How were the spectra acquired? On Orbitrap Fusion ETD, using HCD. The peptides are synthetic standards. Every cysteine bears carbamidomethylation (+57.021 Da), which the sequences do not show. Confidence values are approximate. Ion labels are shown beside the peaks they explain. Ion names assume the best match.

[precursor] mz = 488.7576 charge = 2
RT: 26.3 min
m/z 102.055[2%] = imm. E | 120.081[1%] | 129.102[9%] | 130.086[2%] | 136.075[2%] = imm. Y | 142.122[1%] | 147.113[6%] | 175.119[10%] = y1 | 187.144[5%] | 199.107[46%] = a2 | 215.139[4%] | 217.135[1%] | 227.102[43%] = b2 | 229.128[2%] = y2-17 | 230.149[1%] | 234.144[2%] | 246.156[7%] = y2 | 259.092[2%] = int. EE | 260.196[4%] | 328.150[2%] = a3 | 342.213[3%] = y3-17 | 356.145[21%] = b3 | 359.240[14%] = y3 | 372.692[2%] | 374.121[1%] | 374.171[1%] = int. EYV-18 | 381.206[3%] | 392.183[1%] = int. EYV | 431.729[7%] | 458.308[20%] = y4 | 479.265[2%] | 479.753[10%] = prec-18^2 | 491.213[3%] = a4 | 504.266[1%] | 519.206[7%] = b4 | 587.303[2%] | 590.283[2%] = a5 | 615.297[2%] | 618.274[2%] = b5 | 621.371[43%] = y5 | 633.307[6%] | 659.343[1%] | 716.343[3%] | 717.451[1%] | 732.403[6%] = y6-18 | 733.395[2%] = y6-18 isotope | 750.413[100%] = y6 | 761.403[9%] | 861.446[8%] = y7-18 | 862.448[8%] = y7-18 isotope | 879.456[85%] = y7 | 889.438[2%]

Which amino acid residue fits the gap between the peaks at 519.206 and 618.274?
The match is valine (V): gap 99.068, residue mass 99.068.

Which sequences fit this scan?
PEEYVLAR (confidence 0.99)